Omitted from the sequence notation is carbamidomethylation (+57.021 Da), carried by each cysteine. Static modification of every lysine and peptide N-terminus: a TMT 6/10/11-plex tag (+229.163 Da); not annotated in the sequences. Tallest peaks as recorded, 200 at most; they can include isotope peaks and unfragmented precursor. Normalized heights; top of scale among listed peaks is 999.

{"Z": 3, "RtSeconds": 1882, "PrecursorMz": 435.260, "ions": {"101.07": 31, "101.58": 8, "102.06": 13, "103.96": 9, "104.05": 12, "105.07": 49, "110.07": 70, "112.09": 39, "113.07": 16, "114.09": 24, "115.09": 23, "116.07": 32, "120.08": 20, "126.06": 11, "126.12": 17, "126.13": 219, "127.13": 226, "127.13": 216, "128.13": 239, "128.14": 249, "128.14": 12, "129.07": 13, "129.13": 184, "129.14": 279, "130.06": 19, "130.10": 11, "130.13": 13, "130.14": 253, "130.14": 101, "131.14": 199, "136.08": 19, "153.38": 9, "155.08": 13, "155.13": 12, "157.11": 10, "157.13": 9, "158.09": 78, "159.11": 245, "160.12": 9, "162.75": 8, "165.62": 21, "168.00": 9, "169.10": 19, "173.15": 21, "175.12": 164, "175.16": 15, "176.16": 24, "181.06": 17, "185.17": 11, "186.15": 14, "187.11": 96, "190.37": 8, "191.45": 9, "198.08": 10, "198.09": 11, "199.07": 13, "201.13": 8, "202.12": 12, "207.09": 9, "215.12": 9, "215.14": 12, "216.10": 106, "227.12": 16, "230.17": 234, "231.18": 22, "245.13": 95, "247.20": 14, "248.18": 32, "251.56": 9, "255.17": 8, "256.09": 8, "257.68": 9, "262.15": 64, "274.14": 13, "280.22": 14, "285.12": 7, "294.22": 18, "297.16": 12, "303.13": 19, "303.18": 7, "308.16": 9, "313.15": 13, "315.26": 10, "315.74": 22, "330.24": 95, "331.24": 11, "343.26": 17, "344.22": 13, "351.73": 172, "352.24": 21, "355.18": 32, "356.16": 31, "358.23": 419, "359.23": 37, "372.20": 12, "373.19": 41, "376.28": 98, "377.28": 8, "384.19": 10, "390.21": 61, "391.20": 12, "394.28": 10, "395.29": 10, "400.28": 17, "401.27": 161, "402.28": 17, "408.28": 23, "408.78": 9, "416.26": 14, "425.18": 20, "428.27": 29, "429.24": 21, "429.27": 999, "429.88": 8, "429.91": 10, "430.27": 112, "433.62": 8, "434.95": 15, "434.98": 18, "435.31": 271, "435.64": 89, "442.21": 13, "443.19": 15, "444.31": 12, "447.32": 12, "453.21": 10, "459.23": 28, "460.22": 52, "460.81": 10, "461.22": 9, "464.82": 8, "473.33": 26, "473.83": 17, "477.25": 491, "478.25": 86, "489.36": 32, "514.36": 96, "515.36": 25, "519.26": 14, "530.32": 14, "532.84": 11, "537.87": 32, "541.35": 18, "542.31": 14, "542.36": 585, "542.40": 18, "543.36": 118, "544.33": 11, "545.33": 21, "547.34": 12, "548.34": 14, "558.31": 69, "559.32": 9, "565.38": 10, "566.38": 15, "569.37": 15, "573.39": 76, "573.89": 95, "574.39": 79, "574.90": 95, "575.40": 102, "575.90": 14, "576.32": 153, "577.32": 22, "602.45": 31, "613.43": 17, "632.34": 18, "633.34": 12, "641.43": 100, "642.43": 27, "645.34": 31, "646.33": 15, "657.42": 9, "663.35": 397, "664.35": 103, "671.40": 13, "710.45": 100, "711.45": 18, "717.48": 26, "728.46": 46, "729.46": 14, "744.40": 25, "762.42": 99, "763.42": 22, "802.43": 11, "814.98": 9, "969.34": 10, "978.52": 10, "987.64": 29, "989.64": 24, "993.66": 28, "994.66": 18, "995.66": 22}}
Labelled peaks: Q immonium 101.07 | R-NH3 immonium 112.09 | reporter ion 126.12 | reporter ion 126.13 | reporter ion 127.13 | reporter ion 127.13 | reporter ion 128.13 | reporter ion 128.14 | reporter ion 128.14 | reporter ion 129.13 | reporter ion 129.14 | reporter ion 130.13 | reporter ion 130.14 | reporter ion 130.14 | reporter ion 131.14 | y1-H2O 157.11 | y1-NH3 158.09 | internal VS-CO 159.11 | internal VS-CO M+1 160.12 | internal VS-H2O 169.10 | y1 175.12 | internal VS 187.11 | internal SQ-H2O 198.09 | internal SQ 216.10 | cleaved tag 230.17 | cleaved tag M+1 231.18 | y2-NH3 245.13 | y2 262.15 | internal SVS 274.14 | internal SQS-H2O 285.12 | internal SQS 303.13 | a1 330.24 | a1 M+1 331.24 | b1 358.23 | b1 M+1 359.23 | y3-H2O 372.20 | y3-NH3 373.19 | y3 390.21 | a2 401.27 | a2 M+1 402.28 | b2 429.27 | b2 M+1 430.27 | y4-H2O 459.23 | y4-NH3 460.22 | y4-NH3 M+1 461.22 | y4 477.25 | y4 M+1 478.25 | a3 514.36 | a3 M+1 515.36 | b3 542.36 | b3 M+1 543.36 | y5 576.32 | y5 M+1 577.32 | a4 613.43 | b4 641.43 | b4 M+1 642.43 | y6-H2O 645.34 | y6 663.35 | y6 M+1 664.35 | b5-H2O 710.45 | b5-H2O M+1 711.45 | b5 728.46 | b5 M+1 729.46 | y7-H2O 744.40 | y7 762.42 | y7 M+1 763.42
Interpretation: QALVSVSQSR
Reliability: firm
Not ruled out: none found
Calculated mass: 1302.7459 Da
Explained intensity: 73%
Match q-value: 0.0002
Protein: Keratin, type II cytoskeletal 1b (Krt77, Q6IFZ6)
Order not shown by the fragments: none

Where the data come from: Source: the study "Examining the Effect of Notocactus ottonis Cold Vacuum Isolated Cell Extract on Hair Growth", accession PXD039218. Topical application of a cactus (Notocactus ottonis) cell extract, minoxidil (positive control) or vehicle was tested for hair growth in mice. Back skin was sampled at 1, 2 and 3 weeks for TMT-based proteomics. Recorded for this sample: organism: Mus musculus; material: skin; treatment: vehicle (propylene glycol, ethanol, water); time: 1 week; fraction: 4. Protease for the digest: trypsin. Data were collected with HCD fragmentation on Q Exactive.